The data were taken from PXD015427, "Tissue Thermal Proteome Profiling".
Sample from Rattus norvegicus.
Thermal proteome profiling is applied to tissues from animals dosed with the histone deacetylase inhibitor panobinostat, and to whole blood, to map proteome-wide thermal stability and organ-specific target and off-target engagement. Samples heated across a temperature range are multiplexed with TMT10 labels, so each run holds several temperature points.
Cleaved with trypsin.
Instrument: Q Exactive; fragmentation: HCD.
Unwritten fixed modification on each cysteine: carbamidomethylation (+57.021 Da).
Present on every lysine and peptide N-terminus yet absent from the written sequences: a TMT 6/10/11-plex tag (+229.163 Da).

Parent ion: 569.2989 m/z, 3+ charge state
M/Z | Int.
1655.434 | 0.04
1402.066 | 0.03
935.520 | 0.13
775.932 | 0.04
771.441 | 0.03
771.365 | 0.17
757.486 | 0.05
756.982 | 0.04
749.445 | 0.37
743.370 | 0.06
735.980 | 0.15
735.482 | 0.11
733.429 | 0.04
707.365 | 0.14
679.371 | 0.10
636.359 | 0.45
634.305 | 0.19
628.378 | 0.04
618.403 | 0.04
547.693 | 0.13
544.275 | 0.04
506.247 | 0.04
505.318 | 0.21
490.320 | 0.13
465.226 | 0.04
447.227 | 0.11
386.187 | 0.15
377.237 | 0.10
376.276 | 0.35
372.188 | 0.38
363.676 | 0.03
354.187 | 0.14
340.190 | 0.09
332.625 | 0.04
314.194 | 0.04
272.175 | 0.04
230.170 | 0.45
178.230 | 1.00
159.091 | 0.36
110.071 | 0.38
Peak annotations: 376.276 y1 | 505.318 y2 | 636.359 y3 | 749.445 y4 | 935.520 y5 | 506.247 b2 | 634.305 b3 | 771.365 b4 | 386.187 b4^2+ | 707.365 b4-64 | 743.370 a4 | 110.071 immonium H | 159.091 immonium W | 230.170 whole tag
Candidate: EM[Oxidation]QHWIMEK (confident)
Calculated monoisotopic mass: 1704.8733 Da
Matched intensity: 53%
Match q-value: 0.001
From protein: 45 kDa calcium-binding protein (Sdf4, Q91ZS3)
Residues: 121-129